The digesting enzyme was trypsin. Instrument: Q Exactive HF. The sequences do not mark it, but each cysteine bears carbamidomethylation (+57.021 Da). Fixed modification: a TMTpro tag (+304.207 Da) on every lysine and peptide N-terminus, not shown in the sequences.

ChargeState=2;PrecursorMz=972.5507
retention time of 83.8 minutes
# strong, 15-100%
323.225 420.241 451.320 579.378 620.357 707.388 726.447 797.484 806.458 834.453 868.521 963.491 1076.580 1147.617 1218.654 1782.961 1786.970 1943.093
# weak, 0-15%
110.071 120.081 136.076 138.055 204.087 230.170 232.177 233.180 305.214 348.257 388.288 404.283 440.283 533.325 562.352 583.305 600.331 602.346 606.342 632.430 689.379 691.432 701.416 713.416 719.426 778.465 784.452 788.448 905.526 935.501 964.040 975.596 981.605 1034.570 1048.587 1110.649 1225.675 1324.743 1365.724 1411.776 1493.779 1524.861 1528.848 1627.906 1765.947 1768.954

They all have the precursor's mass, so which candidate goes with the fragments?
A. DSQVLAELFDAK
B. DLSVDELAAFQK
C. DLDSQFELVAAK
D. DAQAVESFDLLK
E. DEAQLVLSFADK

B, which is DLSVDELAAFQK.

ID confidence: confident, 99%
Identified fragments: b8 1147.617, b5 834.453, b6 963.491, b9 1218.654, b7 1076.580, y1 451.320, y3 726.447, b1 420.241, y4 797.484, a5 806.458, y5 868.521, y2 579.378, b3 620.357, b10 1365.724, cleaved tag 305.214, y7 1110.649, b4 719.426, y8 1225.675, b2 533.325, y6 981.605, b11 1493.779, y10 1411.776, y11 1524.861, a6 935.501, a7 1048.587, Imm-F 120.081, y2-NH3 562.352, precursor-NH3++ 964.040, y9 1324.743, b4-H2O 701.416, a4 691.432, b3-H2O 602.346